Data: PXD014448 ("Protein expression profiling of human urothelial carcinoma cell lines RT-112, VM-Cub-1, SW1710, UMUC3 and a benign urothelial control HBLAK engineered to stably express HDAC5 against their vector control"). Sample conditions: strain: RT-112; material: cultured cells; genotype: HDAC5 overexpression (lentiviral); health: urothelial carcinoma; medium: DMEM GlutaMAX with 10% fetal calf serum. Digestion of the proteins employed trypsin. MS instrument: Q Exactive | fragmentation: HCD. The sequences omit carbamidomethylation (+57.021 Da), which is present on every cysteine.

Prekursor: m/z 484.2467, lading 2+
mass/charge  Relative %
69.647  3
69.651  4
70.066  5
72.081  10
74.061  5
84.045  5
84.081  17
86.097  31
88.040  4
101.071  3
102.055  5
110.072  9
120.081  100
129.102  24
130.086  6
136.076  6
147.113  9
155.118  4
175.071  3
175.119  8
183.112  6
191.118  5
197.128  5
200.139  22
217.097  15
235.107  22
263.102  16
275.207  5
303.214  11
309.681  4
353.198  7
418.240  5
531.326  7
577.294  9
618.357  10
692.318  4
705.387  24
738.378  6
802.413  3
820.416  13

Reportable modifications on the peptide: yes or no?
Negative.

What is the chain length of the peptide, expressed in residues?
Peptide length = 8 residues.

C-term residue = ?
Lysine (K).

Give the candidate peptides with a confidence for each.
1) FDSSLDRK: 99%

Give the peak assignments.
mz,ion
84.081,K-17 immonium
86.097,L/I immonium
88.040,D immonium
120.081,F immonium
129.102,y_1-18
130.086,y_1-17
147.113,y_1
175.071,internal SS
235.107,a_2
263.102,b_2
303.214,y_2
309.681,y_5^2+
353.198,y_6^2+
418.240,y_3
531.326,y_4
618.357,y_5
705.387,y_6
820.416,y_7

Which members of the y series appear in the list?
y1, y2, y3, y4, y5, y6 and y7.